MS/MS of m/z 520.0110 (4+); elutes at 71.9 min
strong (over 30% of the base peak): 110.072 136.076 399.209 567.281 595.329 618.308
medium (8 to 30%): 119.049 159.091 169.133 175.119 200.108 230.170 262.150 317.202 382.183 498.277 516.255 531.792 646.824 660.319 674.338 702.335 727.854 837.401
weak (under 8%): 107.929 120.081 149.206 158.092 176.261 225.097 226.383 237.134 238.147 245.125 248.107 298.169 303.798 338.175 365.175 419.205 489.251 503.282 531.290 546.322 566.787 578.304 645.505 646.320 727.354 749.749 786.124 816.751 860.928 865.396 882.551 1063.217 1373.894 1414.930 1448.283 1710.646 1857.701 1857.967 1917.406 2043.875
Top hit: (tmt)-SWDPFRDWYPVHSR (prob. 99%)
Formula: C95[13C]4H134N25[15N]O24
Cleavages seen: 10 of 13
From protein: Heat shock protein beta-1 (HSPB1, G1T3V2)
Location: 15-28
Specificity: one end was not made by the enzyme
Order not fixed by the main ion series: P4-D7
What each peak is: 110.072 = imm. H | 120.081 = imm. F | 136.076 = imm. Y | 158.092 = y1-NH3 | 159.091 = imm. W | 175.119 = y1 | 200.108 = y3^2 | 225.097 = HS internal | 230.170 = intact tag | 237.134 = VH internal | 245.125 = y2-NH3 | 262.150 = y2 | 298.169 = y5^2 | 317.202 = b1 | 382.183 = y3-NH3 | 399.209 = y3 | 419.205 = FRD internal | 498.277 = y4 | 503.282 = b2 | 516.255 = DPFR internal | 567.281 = b7^2 | 578.304 = y5-NH3 | 595.329 = y5 | 618.308 = b3 | 660.319 = b8^2 | 702.335 = PFRDW internal | 865.396 = PFRDWY internal

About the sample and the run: The sample analysed here came from Oryctolagus cuniculus. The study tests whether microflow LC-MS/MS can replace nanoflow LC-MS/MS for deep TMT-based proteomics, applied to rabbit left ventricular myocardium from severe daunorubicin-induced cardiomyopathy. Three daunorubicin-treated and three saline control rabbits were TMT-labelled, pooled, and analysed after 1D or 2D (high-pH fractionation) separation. Protease for the digest: trypsin. Which instrument and fragmentation? Q Exactive and HCD.